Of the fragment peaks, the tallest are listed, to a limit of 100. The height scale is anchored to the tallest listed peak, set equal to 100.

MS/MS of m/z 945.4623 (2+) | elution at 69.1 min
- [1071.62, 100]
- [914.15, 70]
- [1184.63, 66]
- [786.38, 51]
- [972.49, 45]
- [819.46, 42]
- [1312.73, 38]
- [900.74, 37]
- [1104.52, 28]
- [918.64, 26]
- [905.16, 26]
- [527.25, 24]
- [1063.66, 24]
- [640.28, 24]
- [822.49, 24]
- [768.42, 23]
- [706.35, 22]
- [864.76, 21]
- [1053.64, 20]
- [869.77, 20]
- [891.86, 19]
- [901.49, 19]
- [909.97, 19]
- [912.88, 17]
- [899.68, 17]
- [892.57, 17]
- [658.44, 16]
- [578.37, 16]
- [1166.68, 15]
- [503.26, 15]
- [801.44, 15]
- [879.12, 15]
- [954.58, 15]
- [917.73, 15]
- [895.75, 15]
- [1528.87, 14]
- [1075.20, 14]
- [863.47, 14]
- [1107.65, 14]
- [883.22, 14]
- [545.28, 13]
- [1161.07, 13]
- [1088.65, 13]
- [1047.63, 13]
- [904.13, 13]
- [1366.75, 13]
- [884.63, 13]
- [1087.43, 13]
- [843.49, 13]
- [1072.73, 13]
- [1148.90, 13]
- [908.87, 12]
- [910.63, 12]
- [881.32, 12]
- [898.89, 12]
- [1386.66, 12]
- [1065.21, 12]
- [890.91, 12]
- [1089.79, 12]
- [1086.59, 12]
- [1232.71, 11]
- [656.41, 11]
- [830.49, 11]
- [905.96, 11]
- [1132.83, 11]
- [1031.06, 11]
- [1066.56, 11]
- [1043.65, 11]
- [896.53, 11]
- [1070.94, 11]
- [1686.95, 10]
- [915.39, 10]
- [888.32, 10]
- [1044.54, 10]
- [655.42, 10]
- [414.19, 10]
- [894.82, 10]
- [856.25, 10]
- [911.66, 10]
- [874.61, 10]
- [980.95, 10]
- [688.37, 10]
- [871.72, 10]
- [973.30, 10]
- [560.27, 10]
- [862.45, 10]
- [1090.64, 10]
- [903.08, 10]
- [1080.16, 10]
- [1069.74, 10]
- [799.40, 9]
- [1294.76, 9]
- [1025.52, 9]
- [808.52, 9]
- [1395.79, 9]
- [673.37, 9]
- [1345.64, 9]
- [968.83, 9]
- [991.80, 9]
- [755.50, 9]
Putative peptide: (fo)-HHEILQWVLQTDSQQ
Certainty: very likely
Formula: C83H124N24O27; Bonds covered: 8 of 14
Peak identities: 414.19 b3-H2O; 527.25 b4-H2O; 545.28 b4; 560.27 y5-H2O; 578.37 y5; 640.28 b5-H2O; 658.44 b5; 688.37 y6-H2O; 706.35 y6; 768.42 b6-H2O; 786.38 b6; 801.44 y7-H2O; 819.46 y7; 901.49 y8-NH3; 918.64 y8; 954.58 b7-H2O; 972.49 b7; 973.30 b7 13C; 1053.64 b8-H2O; 1071.62 b8; 1072.73 b8 13C; 1086.59 y9-H2O; 1104.52 y9; 1166.68 b9-H2O; 1184.63 b9; 1232.71 y10; 1294.76 b10-H2O; 1312.73 b10; 1345.64 y11; 1395.79 b11-H2O; 1528.87 b12

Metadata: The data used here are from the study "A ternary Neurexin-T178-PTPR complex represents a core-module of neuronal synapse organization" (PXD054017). The study covers Mus musculus and Rattus norvegicus. The sample: material: brain membrane fraction; treatment: affinity purification with anti-GBRG2; method: Orbitrap Elite, CID top10. Protein digestion was performed with trypsin. Fragment masses are of low resolution, good to about 0.5 m/z.